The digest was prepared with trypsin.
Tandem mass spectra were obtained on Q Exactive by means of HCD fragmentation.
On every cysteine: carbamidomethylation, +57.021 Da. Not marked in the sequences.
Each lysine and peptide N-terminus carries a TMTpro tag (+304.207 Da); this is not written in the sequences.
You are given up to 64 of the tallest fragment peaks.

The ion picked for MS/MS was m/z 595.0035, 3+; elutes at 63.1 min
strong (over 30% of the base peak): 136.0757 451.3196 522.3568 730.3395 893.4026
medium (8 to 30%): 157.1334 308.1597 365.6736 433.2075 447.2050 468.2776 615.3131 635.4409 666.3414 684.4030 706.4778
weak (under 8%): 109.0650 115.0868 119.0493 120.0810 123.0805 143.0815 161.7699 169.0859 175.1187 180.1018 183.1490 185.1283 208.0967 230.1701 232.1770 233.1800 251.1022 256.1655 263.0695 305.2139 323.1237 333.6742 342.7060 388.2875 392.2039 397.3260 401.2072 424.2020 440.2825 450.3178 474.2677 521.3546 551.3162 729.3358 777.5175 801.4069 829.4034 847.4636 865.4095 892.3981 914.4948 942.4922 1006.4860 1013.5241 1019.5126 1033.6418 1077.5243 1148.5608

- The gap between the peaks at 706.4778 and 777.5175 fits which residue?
  Peak-to-peak difference 71.0397; matches alanine (A), residue mass 71.0371.

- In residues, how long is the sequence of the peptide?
  10 residues in total.

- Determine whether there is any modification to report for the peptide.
  Yes, the peptide bears oxidation on M2.

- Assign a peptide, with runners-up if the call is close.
  YM[+15.9949]DYLAALAK
Conf.: 0.99
Not ruled out: none found

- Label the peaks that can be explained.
  136.0757 immonium Y, 730.3395 b3, 522.3568 y2, 893.4026 b4, 451.3196 y1, 468.2776 b1, 666.3414 b3-CH4SO, 635.4409 y3, 157.1334 internal LA-CO, 706.4778 y4, 615.3131 b2, 829.4034 b4-CH4SO, 305.2139 cleaved tag, 1006.4860 b5, 185.1283 internal LA, 865.4095 a4, 777.5175 y5, 1077.5243 b6, 440.2825 a1, 942.4922 b5-CH4SO, 1148.5608 b7, 263.0695 internal M[+15.9949]D, 256.1655 internal LAA, 1013.5241 b6-CH4SO, 115.0868 internal AA-CO, 551.3162 b2-CH4SO, 143.0815 internal AA

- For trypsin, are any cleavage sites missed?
  It has none.

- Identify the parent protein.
  Proteasome subunit beta type-2 (PSMB2, P49721), residues 117 to 126.

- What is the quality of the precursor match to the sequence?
  Calculated m/z 595.0034 implies an error of +0.2 ppm.

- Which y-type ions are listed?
  y1, y2, y3, y4 and y5.